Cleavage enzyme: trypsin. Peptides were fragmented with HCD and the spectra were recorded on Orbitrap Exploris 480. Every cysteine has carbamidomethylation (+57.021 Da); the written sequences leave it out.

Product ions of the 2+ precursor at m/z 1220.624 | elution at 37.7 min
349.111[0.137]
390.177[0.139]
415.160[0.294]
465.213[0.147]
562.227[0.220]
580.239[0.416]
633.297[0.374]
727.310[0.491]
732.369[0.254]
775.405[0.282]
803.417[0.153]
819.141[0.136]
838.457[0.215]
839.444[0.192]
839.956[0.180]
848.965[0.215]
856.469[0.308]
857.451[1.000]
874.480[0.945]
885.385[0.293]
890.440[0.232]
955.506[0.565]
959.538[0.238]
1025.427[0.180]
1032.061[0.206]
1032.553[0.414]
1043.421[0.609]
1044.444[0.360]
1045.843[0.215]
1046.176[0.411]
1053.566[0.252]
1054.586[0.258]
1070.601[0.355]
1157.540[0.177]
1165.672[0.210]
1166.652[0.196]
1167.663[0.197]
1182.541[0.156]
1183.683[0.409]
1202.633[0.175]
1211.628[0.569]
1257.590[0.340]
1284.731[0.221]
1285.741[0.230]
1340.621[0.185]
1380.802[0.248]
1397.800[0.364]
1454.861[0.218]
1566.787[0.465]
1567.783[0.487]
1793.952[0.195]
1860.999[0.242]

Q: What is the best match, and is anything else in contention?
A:
1. QLGGSGFKVPVLTLGTGTFGGQGDF, 99%

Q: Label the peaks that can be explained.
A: y6+ 580.239, y7+ 727.310, y9+ 885.385, y13+ 1257.590, y16+ 1566.787, y18+ 1793.952, b8+ 775.405, b9+ 874.480, b11+ 1070.601, b12+ 1183.683, b13+ 1284.731, b14+ 1397.800, b15+ 1454.861, b19+ 1860.999, b20++ 959.538, y6-H2O+ 562.227, y11-H2O+ 1025.427, b9-H2O+ 856.469, b9-NH3+ 857.451, b11-NH3+ 1053.566, b12-H2O+ 1165.672, b12-NH3+ 1166.652, b14-NH3+ 1380.802, b18-NH3++ 848.965, parent-H2O++ 1211.628, int(FGGQ) 390.177, b12-NH3+ M+1 1167.663, b13+ M+1 1285.741, y16+ M+1 1567.783

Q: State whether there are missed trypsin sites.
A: 1, C-terminal to K8.

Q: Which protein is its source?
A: Aldo/keto reductase (HNV28_03950, A0A7Y4IEB8), residues 5 to 29 (other genes whose proteins hold it: 1).